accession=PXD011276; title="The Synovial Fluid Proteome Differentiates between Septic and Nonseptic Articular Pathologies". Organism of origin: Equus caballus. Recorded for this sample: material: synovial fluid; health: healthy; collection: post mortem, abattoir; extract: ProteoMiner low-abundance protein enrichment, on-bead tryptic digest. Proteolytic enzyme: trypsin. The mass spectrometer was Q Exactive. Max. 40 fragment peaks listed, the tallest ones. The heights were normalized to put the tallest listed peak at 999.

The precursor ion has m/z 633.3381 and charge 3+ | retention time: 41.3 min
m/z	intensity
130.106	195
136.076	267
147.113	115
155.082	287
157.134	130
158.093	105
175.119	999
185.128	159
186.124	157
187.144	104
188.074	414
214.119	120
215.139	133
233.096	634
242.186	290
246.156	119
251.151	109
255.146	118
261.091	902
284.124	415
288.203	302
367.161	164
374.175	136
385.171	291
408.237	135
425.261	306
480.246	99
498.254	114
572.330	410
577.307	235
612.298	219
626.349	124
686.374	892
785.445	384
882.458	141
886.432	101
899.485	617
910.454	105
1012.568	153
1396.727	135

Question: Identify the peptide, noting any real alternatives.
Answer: MELKPGETLNVNFHLR
Confidence: secure, 99%

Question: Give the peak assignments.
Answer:
int(PG): 155.082
y1-NH3: 158.093
y1: 175.119
int(NV-CO): 186.124
int(TL-CO): 187.144
int(NV): 214.119
int(TL): 215.139
a2: 233.096
int(LK): 242.186
int(HL): 251.151
b2: 261.091
int(PGE): 284.124
y2: 288.203
b3: 374.175
int(PGET): 385.171
y3-NH3: 408.237
y3: 425.261
int(PGETL): 498.254
y4: 572.330
int(PGETLN): 612.298
y5: 686.374
y6: 785.445
y7-NH3: 882.458
b8: 886.432
y7: 899.485
y8: 1012.568
y12: 1396.727

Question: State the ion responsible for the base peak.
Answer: Ion: y1. m/z: 175.119. Corresponds to the last residue (R), charge 1+.

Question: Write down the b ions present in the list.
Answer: b2, b3 and b8.

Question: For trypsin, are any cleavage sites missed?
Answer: No site was missed.

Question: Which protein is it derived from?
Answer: Complement C3 (C3, A0A9L0SDT3), residues 461 to 476.